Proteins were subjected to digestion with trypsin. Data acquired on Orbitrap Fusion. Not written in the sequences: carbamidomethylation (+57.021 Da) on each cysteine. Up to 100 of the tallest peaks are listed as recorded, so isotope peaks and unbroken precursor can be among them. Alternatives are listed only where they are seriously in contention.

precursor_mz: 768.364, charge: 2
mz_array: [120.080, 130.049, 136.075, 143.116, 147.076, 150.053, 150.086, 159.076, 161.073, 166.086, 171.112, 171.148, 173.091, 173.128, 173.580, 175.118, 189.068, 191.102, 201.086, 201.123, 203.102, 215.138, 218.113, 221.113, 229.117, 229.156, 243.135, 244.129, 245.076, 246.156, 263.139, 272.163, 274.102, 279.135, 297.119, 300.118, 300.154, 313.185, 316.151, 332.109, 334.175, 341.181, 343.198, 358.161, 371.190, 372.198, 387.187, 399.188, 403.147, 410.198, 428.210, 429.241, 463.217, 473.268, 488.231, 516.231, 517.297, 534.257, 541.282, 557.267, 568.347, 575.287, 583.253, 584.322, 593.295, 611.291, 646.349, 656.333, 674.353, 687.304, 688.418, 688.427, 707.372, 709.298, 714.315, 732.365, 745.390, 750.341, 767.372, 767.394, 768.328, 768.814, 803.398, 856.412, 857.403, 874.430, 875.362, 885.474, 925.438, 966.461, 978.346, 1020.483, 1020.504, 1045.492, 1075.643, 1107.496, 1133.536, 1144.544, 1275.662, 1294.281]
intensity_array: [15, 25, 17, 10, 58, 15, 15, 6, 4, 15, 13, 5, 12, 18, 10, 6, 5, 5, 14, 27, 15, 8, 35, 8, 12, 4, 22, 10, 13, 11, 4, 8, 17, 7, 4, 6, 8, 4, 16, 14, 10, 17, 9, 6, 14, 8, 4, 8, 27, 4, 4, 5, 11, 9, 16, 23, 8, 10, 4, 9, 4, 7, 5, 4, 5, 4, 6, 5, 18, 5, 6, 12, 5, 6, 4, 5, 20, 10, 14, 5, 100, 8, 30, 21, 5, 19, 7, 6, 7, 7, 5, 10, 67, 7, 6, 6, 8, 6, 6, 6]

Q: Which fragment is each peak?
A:
- y1, 147.076
- y2, 218.113
- y5, 593.295
- y10, 1020.504
- b2, 159.076
- b3, 274.102
- b4, 403.147
- b5, 516.231
- b9, 856.412
- y1-NH3, 130.049
- y2-NH3, 201.086
- y4-H2O, 428.210
- y5-H2O, 575.287
- b10-H2O, 925.438
- int SGV, 244.129
- int VEA, 300.154
- int SDE, 332.109
- int VSF, 334.175
- int PSGV, 341.181
- int DEL, 358.161
- int SFVE, 463.217
- immonium F, 120.080

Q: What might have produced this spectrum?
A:
* ASDELPSGVSFVEAQ (prob. 0.98)

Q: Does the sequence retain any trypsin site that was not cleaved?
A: It has none.